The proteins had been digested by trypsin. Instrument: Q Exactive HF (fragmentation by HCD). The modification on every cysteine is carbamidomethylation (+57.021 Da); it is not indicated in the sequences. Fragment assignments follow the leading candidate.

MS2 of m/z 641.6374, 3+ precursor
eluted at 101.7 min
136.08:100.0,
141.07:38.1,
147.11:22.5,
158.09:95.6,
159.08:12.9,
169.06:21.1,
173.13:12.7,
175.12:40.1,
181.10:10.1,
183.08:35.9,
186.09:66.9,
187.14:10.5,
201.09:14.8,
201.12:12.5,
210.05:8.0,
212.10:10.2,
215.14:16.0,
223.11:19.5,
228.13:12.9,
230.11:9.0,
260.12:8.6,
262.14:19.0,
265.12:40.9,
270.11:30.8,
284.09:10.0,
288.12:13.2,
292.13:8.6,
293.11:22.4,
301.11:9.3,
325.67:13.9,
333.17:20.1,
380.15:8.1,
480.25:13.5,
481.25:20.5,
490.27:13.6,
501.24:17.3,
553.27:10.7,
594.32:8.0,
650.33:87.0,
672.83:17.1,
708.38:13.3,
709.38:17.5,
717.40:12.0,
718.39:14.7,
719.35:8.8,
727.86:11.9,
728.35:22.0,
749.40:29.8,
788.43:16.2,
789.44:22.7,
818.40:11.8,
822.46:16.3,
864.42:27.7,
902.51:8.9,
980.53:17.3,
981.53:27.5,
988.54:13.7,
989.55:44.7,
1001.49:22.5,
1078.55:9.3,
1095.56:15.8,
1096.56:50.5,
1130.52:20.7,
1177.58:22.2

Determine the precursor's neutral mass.
Using (m/z − 1.00728) × 3, the mass is 1921.890 Da.

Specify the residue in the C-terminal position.
R, arginine.

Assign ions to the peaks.
175.12: y1 | 553.27: y4 | 650.33: y5 | 325.67: y5++ | 749.40: y6 | 864.42: y7 | 1001.49: y8 | 501.24: y8++ | 1130.52: y9 | 672.83: y11++ | 818.40: y13++ | 201.09: b2 | 288.12: b3 | 158.09: y1-NH3 | 727.86: y12-H2O++ | 728.35: y12-NH3++ | 183.08: b2-H2O | 270.11: b3-H2O | 260.12: a3 | 141.07: internal AS-H2O | 159.08: internal AS | 187.14: internal TI-CO | 212.10: internal QT-H2O | 215.14: internal TI | 230.11: internal QT | 292.13: internal YQ | 136.08: immonium Y

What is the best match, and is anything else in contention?
  (+42.01)-SASYQTIEHDVPQSYR (prob. 0.99)

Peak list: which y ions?
y1, y4, y5, y6, y7, y8, y9, y11 and y13.